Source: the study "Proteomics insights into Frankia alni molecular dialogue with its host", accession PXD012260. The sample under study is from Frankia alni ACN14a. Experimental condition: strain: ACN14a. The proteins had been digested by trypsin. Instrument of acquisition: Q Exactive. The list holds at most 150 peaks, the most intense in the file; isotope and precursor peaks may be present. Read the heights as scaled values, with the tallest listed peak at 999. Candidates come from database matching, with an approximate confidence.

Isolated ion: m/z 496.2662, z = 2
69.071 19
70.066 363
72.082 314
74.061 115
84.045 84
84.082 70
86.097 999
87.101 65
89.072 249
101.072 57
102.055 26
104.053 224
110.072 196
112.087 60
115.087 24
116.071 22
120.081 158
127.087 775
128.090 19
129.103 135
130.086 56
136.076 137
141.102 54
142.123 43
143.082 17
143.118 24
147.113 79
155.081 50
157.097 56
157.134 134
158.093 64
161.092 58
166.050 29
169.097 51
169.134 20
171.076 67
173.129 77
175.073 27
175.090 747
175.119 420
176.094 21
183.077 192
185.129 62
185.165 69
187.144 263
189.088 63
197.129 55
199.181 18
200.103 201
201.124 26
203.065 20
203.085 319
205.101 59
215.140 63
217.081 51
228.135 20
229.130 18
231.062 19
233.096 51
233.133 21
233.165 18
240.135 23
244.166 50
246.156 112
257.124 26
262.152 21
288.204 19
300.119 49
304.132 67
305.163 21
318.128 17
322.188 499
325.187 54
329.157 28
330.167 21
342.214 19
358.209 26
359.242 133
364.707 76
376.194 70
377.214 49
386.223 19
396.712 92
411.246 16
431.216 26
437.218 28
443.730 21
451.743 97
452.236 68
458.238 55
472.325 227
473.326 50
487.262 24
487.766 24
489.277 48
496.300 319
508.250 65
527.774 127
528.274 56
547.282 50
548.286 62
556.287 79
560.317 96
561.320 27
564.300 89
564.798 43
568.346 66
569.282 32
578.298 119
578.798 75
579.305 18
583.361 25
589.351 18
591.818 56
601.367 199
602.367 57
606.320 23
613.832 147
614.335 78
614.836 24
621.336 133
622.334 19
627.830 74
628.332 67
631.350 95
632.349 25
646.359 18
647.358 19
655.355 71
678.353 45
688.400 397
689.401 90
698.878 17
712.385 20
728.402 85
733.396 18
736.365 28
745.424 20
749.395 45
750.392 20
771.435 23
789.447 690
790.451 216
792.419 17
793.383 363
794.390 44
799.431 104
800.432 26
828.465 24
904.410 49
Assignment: AMTSELIAR
Confidence: 0.99
Modified residues: none
Calculated monoisotopic mass: 990.5168 Da
Error: +1.0 ppm
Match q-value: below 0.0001
Protein: Deoxyguanosinetriphosphate triphosphohydrolase (FRAAL2024, Q0RP60)
Taxon: Frankia alni
Neutral mass: 990.518 Da
What each peak is:
- immonium L/I, 86.097
- a2, 175.090
- y7, 789.447
- y1, 175.119
- y6, 688.400
- b2, 203.085
- y4, 472.325
- immonium M, 104.053
- y7 M+1, 790.451
- y5, 601.367
- y3, 359.242
- immonium T, 74.061
- y2, 246.156
- y8-H2O 2+, 451.743
- y6 M+1, 689.401
- immonium E-H2O, 84.045
- y8-NH3 2+, 452.236
- b3, 304.132
- immonium L/I M+1, 87.101
- y1-NH3, 158.093
- immonium R-NH3, 112.087
- y5 M+1, 602.367
- y4 M+1, 473.326
- internal-TSE-H2O, 300.119
- immonium E, 102.055
- internal-TSEL, 431.216
- y5-H2O, 583.361
- prec-H2O 2+, 487.262
- prec-H2O 2+ M+1, 487.766
- y7-H2O, 771.435
- a2 M+1, 176.094
- internal-SEL, 330.167
- y3-NH3, 342.214
- y7-H2O 2+, 386.223
- y2-NH3, 229.130
- internal-TSE, 318.128